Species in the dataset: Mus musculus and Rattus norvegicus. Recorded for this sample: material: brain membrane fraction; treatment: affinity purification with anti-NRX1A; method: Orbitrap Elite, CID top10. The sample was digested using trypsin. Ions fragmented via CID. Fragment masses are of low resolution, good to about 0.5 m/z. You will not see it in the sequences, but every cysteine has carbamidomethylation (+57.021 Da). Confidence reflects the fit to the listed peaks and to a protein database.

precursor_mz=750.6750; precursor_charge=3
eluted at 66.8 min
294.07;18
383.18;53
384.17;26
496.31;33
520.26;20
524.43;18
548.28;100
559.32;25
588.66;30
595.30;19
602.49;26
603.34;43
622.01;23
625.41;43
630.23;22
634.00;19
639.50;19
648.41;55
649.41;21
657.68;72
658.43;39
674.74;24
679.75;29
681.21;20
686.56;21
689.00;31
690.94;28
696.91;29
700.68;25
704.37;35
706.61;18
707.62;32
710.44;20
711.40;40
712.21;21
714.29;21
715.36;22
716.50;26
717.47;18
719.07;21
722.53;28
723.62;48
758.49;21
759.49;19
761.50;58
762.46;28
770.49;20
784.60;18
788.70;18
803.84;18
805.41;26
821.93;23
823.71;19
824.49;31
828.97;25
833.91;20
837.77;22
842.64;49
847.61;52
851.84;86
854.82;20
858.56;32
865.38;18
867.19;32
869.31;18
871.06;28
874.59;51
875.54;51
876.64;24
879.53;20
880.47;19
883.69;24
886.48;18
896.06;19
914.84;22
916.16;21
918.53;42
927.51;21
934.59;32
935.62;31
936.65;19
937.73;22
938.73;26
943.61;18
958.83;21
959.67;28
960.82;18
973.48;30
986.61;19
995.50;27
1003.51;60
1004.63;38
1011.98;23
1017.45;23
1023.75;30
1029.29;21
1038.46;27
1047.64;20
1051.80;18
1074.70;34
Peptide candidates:
#1 RIEGFPFAEETDM(+15.99)YPEFR (prob. 99%)
Modified residues: oxidation on M13
Formula: C102H144N24O32S
Calculated monoisotopic mass: 2249.0099 Da
Error: -3.0 ppm
Intensity explained: 24%
Bond coverage: 9 of 17
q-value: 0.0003
Explained peaks: 548.28 is y(4) | 711.40 is y(5) | 858.56 is y(6) | 973.48 is y(7) | 1074.70 is y(8) | 602.49 is y(9)^2 | 824.49 is y(13)^2 | 603.34 is b(5) | 847.61 is b(7) | 918.53 is b(8) | 524.43 is b(9)^2 | 588.66 is b(10)^2 | 639.50 is b(11)^2 | 696.91 is b(12)^2 | 770.49 is b(13)^2 | 851.84 is b(14)^2 | 1038.46 is b(17)^2 or y(17)-H2O^2 | 1047.64 is b(9) or y(17)^2 | 712.21 is y(5) isotope